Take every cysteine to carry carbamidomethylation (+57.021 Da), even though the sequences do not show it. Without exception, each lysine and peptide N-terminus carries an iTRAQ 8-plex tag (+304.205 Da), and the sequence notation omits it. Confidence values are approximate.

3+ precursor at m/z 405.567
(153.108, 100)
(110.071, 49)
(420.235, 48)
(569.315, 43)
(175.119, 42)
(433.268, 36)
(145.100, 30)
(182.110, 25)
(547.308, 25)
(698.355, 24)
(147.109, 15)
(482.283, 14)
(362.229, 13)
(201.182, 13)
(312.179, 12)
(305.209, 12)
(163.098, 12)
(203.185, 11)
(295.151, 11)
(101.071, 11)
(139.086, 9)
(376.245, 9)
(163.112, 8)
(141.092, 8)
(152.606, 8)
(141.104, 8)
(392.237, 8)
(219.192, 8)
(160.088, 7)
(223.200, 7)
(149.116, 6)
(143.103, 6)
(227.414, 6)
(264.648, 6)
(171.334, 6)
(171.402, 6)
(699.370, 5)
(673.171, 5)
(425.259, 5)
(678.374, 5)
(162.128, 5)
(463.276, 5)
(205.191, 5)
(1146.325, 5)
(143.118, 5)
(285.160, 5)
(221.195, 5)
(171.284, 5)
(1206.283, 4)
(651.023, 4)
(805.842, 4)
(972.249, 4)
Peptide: QNVSGLHR
ID confidence: almost certain
Next best: none close
Modifications: only the fixed ones
Elemental formula: C44[13C]7H87N18[15N]O15
Theoretical neutral mass: 1213.6834 Da
Explained intensity: 34%
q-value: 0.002
Order not shown by the fragments: none
Labelled peaks:
(153.108, 100) <?>
(110.071, 49) <immonium H>
(420.235, 48) <?>
(569.315, 43) <y5+>
(175.119, 42) <y1+>
(433.268, 36) <b1+>
(145.100, 30) <?>
(182.110, 25) <?>
(547.308, 25) <b2+>
(698.355, 24) <?>
(147.109, 15) <?>
(482.283, 14) <y4+>
(362.229, 13) <?>
(201.182, 13) <?>
(312.179, 12) <y2+>
(305.209, 12) <?>
(163.098, 12) <?>
(203.185, 11) <?>
(295.151, 11) <y2-NH3+>
(101.071, 11) <immonium Q>
(139.086, 9) <?>
(376.245, 9) <?>
(163.112, 8) <?>
(141.092, 8) <?>
(152.606, 8) <?>
(141.104, 8) <?>
(392.237, 8) <?>
(219.192, 8) <?>
(160.088, 7) <?>
(223.200, 7) <?>
(149.116, 6) <?>
(143.103, 6) <?>
(227.414, 6) <?>
(264.648, 6) <?>
(171.334, 6) <?>
(171.402, 6) <?>
(699.370, 5) <?>
(673.171, 5) <?>
(425.259, 5) <y3+>
(678.374, 5) <?>
(162.128, 5) <?>
(463.276, 5) <?>
(205.191, 5) <?>
(1146.325, 5) <?>
(143.118, 5) <?>
(285.160, 5) <y5++>
(221.195, 5) <?>
(171.284, 5) <?>
(1206.283, 4) <?>
(651.023, 4) <?>
(805.842, 4) <?>
(972.249, 4) <?>

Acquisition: The sample analysed here came from Capra hircus. The study compares ovarian protein abundance between prepubertal and pubertal goats of an indigenous breed to find proteins linked to puberty onset. Left ovaries from three prepubertal and three pubertal goats were labelled with iTRAQ, pooled and analysed together by LC-MS/MS. Sample details: strain: Anhui white goat; material: ovary; itraq mix: prepubertal and pubertal ovaries. The protease used was trypsin. Recorded on Q Exactive HF.